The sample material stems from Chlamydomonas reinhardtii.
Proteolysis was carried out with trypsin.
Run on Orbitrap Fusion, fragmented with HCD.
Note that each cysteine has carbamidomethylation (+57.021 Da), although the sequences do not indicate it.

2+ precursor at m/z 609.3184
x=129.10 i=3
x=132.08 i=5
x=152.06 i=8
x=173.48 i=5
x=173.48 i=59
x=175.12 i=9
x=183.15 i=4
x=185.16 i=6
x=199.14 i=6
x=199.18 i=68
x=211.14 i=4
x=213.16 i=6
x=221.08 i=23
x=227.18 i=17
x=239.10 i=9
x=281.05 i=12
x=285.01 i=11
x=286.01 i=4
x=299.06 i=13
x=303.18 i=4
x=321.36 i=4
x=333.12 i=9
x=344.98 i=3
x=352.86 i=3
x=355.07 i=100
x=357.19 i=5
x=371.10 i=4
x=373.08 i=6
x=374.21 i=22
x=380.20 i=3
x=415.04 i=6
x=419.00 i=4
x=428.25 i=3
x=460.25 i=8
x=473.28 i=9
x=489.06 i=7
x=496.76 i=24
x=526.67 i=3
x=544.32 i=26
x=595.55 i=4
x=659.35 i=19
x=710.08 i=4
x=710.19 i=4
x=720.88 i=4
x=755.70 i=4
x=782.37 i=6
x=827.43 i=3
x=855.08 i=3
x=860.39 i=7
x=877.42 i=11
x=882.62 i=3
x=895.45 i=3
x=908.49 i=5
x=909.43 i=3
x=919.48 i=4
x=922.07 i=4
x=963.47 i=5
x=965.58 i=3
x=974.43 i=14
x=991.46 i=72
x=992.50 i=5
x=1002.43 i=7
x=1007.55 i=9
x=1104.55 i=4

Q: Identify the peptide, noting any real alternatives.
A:
1) LINW(diox)DAVAQR, probability 90%

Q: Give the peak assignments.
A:
| m/z | ion |
|---|---|
| 175.12 | y1 |
| 199.18 | a2 |
| 227.18 | b2 |
| 303.18 | y2 |
| 357.19 | y3-NH3 |
| 374.21 | y3 |
| 473.28 | y4 |
| 544.32 | y5 |
| 659.35 | y6 |
| 860.39 | y7-NH3 |
| 877.42 | y7 |
| 974.43 | y8-NH3 |
| 991.46 | y8 |
| 1104.55 | y9 |

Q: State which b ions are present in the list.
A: b2.